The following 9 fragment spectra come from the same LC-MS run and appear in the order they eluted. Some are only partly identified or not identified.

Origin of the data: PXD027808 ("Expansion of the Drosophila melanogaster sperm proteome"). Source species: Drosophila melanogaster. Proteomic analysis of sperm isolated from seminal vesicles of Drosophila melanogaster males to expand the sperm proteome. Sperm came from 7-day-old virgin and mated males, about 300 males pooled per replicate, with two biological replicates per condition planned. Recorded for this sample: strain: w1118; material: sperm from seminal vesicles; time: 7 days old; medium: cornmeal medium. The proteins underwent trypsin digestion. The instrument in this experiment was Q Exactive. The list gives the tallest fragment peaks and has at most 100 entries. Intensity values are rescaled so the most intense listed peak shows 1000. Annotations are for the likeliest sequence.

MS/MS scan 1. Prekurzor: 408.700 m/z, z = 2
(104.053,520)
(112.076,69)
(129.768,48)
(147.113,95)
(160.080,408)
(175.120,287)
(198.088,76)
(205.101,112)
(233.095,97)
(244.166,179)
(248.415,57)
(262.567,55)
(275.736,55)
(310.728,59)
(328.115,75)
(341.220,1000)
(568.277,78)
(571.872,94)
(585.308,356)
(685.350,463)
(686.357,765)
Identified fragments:
mz,ion
341.220,y3
104.053,M immonium
685.350,y6
244.166,y2
205.101,a2
233.095,b2
147.113,y1
Match: MTNEPPK
Est. probability: 85%

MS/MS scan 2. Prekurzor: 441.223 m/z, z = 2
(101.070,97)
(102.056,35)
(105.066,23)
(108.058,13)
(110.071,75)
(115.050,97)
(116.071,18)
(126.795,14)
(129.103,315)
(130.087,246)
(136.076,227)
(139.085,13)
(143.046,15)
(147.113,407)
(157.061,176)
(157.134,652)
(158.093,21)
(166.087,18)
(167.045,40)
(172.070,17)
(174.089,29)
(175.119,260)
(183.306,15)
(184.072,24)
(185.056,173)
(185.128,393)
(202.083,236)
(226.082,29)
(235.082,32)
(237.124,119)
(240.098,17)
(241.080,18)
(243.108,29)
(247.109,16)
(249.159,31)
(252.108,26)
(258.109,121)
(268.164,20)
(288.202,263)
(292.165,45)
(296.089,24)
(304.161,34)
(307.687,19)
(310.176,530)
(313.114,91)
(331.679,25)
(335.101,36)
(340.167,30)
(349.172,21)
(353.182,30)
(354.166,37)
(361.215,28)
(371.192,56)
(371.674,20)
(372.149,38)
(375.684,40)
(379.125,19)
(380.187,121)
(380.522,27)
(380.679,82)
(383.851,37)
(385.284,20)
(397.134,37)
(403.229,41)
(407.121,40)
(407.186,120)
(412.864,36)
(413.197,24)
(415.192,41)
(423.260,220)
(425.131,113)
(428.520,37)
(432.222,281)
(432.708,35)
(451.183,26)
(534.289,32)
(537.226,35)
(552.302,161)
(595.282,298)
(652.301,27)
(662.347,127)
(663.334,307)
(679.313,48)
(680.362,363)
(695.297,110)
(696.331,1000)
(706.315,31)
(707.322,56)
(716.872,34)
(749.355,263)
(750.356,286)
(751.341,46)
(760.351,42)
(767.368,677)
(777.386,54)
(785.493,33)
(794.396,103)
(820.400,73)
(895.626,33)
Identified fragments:
mz,ion
310.176,y2
147.113,y1
680.362,y5
129.103,y1-H2O
663.334,y5-NH3
130.087,y1-NH3
202.083,b2
136.076,Y immonium
423.260,y3
185.056,b2-NH3
552.302,y4
662.347,y5-H2O
101.070,Q immonium
313.114,b3-NH3
371.192,internal-QEL
292.165,y2-H2O
372.149,internal-NQE
432.708,prec-NH3++
102.056,E immonium
534.289,y4-H2O
353.182,internal-QEL-H2O
174.089,a2
331.679,y5-H2O++
184.072,b2-H2O
Match: SNQELYK
Est. probability: 99%

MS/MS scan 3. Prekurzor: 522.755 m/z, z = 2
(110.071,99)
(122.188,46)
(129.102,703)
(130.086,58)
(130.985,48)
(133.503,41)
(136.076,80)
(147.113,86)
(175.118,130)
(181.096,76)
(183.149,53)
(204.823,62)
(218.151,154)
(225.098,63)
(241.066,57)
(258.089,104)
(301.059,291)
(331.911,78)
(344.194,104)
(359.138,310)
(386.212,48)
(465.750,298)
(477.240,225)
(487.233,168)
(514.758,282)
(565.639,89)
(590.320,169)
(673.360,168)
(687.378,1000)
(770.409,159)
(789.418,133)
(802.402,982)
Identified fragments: no assignments
Match: unidentified

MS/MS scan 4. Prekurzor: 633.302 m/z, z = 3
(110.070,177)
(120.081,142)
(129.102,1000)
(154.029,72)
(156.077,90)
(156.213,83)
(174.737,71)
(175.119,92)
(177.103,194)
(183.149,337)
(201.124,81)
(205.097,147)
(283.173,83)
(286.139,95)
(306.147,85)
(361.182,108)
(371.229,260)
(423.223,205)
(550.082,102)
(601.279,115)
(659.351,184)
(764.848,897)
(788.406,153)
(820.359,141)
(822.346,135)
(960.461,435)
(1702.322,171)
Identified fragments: no assignments
Match: no reliable match

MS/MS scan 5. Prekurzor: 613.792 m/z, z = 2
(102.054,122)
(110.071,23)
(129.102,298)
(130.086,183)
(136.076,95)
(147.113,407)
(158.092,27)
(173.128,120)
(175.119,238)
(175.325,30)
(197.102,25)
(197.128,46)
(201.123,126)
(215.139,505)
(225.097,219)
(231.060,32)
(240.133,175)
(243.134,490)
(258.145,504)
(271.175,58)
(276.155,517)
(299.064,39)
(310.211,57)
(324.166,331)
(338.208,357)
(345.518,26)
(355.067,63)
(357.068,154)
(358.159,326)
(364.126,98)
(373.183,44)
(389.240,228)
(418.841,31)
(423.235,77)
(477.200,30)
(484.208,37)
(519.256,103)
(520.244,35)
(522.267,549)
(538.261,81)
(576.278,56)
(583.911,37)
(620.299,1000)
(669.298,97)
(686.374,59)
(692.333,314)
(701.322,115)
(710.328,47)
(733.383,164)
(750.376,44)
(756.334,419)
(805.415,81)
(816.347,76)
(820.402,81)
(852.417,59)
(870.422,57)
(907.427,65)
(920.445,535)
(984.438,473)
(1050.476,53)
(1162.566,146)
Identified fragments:
mz,ion
522.267,y4
920.445,y8-CH4SO
215.139,a2
243.134,b2
984.438,y8
756.334,y6
358.159,b3
692.333,y6-CH4SO
175.119,y1
102.054,E immonium
669.298,y5
136.076,Y immonium
805.415,y7-CH4SO
484.208,y8-NH3++
158.092,y1-NH3
Match: LEDISM[+15.9949]PSYR
Est. probability: 80%

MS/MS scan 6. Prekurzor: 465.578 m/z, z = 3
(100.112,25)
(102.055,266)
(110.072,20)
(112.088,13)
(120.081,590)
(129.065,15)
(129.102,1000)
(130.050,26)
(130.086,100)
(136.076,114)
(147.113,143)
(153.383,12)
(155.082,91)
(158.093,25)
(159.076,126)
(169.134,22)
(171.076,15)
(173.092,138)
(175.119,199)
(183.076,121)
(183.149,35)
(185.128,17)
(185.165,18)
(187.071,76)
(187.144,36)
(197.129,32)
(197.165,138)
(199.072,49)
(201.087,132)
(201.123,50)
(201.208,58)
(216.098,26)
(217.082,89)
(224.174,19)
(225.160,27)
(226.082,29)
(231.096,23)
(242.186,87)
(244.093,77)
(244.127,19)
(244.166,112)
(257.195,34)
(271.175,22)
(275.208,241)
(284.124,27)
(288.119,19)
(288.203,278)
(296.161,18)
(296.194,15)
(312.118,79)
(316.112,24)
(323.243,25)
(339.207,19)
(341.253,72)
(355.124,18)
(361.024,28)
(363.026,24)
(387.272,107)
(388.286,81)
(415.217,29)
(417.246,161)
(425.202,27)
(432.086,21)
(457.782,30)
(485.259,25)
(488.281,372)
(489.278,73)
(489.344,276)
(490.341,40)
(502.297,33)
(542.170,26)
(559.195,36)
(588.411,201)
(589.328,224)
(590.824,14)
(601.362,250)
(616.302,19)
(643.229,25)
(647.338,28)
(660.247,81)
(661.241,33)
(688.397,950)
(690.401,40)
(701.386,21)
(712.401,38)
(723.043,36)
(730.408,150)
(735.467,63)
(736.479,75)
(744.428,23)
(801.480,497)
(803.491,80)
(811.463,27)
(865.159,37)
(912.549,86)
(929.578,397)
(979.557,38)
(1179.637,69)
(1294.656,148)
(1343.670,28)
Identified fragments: no assignments
Match: no reliable match
Some peaks fit a peptide that may have been co-isolated: KIVSDIVR (2+, m/z 465.29): y1 175.119, b2 242.186, b3 341.253, y3 387.272, y4 502.297, y5 589.328, y6 688.397, y7 801.480

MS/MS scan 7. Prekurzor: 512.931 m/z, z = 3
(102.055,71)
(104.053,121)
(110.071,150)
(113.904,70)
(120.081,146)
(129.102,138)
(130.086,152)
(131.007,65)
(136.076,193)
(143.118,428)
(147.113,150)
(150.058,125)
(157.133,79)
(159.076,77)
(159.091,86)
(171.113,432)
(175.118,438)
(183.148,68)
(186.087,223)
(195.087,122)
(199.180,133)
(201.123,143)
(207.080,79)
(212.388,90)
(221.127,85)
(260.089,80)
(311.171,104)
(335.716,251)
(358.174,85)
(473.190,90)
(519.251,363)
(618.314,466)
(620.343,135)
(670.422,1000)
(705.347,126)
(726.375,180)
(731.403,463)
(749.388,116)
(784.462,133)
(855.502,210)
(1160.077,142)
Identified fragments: no assignments
Match: no peptide assigned

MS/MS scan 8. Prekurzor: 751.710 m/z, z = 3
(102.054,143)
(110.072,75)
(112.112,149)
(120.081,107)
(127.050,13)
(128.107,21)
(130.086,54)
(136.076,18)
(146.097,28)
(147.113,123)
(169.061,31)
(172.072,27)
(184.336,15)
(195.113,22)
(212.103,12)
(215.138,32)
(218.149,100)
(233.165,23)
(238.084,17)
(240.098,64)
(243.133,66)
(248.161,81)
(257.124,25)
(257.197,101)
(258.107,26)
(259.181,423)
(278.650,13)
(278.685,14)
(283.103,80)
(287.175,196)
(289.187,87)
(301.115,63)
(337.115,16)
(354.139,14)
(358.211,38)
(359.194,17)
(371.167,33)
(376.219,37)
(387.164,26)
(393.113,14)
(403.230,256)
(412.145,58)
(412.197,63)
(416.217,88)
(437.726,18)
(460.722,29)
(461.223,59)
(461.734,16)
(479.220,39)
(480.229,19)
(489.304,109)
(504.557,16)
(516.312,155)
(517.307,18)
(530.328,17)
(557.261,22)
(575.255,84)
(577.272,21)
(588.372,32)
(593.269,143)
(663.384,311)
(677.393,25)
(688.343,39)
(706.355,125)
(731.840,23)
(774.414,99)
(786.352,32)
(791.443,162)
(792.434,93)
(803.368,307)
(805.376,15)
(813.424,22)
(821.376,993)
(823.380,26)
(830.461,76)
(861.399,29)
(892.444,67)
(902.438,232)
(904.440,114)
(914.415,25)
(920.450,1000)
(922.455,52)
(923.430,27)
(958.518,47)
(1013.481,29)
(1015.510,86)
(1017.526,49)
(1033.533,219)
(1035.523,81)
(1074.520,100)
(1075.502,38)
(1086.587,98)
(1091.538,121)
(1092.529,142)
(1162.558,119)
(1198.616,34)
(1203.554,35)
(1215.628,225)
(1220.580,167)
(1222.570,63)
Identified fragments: no assignments
Match: unassigned

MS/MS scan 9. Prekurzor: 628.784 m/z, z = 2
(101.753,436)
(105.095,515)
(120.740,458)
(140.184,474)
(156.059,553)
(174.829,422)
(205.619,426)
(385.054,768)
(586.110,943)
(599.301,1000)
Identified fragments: no assignments
Match: not identified